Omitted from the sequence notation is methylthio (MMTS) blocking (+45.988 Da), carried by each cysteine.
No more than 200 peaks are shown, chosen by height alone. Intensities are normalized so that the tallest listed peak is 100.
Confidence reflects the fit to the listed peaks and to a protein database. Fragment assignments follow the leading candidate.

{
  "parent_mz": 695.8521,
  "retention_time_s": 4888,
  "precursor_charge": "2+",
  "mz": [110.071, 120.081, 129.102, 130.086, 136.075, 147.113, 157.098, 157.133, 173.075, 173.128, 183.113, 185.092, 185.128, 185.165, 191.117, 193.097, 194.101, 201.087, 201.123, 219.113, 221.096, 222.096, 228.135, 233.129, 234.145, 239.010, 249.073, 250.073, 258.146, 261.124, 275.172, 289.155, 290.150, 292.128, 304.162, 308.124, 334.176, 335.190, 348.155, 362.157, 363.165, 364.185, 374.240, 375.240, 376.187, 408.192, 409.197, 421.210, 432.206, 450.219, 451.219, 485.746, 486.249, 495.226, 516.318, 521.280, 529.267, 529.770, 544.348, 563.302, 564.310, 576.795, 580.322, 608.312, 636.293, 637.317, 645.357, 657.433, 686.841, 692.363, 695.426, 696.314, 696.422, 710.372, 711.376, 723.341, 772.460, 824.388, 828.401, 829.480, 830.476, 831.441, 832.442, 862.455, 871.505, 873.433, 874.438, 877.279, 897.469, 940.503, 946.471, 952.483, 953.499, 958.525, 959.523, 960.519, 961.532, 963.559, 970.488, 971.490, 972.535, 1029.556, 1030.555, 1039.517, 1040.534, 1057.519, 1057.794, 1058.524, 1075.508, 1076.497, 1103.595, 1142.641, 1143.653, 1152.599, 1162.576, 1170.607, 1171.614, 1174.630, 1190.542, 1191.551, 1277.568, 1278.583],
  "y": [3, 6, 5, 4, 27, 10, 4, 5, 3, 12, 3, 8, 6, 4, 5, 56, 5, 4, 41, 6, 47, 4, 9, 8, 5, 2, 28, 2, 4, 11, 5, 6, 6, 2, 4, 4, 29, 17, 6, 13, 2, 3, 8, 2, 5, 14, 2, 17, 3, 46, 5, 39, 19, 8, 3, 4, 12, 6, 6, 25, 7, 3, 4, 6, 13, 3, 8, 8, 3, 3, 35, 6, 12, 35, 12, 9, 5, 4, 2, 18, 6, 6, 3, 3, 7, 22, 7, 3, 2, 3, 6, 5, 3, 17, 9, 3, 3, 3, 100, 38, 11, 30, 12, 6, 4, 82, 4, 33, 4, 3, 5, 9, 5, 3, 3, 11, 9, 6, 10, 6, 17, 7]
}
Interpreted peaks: 129.102 y1-H2O, 130.086 y1-NH3, 147.113 y1, 249.073 b2, 250.073 b2+i, 258.146 y2-NH3, 275.172 y2, 362.157 b3, 374.240 y3, 544.348 y5, 657.433 y6, 772.460 y7, 829.480 y8, 830.476 y8+i, 940.503 y9-H2O, 958.525 y9, 959.523 y9+i, 960.519 y9+2i, 1029.556 y10, 1030.555 y10+i, 1142.641 y11, 1143.653 y11+i
Possible peptides:
1. CVIAEGDLGIVQK, strong, 90%
Modified residues: only the fixed ones | Theoretical neutral mass: 1389.6996 Da | Share of listed intensity explained: 15% | Backbone bonds with an ion: 10 of 12 | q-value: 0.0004

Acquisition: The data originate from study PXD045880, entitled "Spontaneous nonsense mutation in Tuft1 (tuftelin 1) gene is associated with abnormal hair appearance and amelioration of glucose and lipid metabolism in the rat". Organism of origin: Rattus norvegicus. The study asks how a spontaneous nonsense mutation in the Tuft1 gene, found in the BXH6 recombinant inbred rat strain, affects glucose and lipid metabolism. Liver proteomes of four wild-type and four Tuft1 mutant BXH6 rats were compared by label-free DDA proteomics. Experimental condition: strain: BXH6 recombinant inbred; material: liver; genotype: wild type. Cleaved with trypsin. Spectra were recorded on Orbitrap Exploris 480 using HCD fragmentation.